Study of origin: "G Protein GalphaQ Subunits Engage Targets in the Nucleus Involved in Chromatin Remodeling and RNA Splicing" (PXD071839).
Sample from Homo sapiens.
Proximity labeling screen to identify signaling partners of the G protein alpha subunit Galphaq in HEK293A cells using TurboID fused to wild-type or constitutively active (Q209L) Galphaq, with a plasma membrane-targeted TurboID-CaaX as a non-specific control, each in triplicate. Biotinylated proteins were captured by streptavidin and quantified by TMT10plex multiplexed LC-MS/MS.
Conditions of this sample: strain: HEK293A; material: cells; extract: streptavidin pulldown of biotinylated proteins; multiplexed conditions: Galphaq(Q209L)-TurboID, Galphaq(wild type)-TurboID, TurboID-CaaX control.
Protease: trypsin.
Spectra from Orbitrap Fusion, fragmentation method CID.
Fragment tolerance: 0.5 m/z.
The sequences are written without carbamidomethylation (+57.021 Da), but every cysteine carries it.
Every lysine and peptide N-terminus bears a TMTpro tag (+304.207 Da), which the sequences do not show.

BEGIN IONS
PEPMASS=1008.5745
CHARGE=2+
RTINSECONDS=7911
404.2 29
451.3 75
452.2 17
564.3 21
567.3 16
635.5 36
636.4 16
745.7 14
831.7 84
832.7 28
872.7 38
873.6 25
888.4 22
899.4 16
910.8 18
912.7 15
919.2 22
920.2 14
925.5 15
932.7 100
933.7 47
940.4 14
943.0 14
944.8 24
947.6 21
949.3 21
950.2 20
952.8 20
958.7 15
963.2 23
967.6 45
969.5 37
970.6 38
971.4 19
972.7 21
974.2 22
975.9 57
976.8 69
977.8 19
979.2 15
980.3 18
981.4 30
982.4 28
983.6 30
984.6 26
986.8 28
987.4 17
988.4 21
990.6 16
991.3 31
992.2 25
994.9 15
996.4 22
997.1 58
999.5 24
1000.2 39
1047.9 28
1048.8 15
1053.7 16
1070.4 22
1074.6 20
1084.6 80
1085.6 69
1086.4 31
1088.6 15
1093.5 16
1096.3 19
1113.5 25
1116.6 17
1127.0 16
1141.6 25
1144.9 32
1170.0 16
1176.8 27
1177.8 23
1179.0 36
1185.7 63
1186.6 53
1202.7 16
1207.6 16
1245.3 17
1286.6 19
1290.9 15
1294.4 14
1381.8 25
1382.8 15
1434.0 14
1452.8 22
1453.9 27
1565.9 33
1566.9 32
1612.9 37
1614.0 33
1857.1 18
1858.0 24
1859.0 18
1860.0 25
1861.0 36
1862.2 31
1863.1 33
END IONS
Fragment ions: 404.2 (b(1)); 451.3 (y(1)); 452.2 (y(1) 13C); 564.3 (y(2)); 567.3 (b(2)); 635.5 (y(3)); 636.4 (y(3) 13C); 831.7 (y(5)); 832.7 (y(5) 13C); 932.7 (y(6)); 933.7 (y(6) 13C); 969.5 (b(5)); 1084.6 (b(6)); 1085.6 (b(6) 13C); 1176.8 (y(8)); 1177.8 (y(8) 13C); 1185.7 (b(7)); 1186.6 (b(7) 13C); 1381.8 (b(9)); 1382.8 (b(9) 13C); 1452.8 (b(10)); 1565.9 (b(11)); 1566.9 (b(11) 13C); 1612.9 (y(11)); 1614.0 (y(11) 13C)
Candidate: VYCLEDTPVALK
How sure: secure, 99%
Mods: only the fixed ones
Formula: C79[13C]14H152N16[15N]4O26S
Monoisotopic mass: 2015.1258 Da
Backbone bonds with an ion: 9 of 11
Organism: Homo sapiens
Precursor neutral mass: 2015.134 Da